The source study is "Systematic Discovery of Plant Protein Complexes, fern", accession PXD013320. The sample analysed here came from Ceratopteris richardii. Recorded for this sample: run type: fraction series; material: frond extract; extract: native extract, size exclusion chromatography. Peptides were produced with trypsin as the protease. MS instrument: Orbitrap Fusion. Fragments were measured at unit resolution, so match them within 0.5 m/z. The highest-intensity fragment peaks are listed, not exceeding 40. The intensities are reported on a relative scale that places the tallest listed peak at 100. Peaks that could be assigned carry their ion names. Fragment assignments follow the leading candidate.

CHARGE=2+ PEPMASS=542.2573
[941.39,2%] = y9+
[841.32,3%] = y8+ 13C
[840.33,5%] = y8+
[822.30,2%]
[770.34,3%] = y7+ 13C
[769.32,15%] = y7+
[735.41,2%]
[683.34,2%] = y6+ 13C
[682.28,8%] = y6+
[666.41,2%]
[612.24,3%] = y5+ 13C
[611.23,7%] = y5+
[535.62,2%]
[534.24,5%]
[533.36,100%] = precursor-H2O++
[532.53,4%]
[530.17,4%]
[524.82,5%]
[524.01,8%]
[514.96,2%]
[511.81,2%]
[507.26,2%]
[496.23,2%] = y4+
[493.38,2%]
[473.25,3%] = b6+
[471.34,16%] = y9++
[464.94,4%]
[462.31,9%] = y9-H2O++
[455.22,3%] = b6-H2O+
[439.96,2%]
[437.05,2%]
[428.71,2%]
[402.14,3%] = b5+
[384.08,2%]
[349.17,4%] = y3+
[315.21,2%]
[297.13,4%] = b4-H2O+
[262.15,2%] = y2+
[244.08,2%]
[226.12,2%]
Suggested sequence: AATASADFSSR [99%]
Modified residues: none
Elemental formula: C44H70N14O18
Calculated mass: 1082.4993 Da
Error: +0.7 ppm
Matched intensity: 78%
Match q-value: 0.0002
Protein match: Serine-threonine kinase receptor-associated protein (KP509_16G038300, A0A8T2T028)
Location: 76-86
Taxon: Ceratopteris richardii
Residues the ladder does not order: S10-R11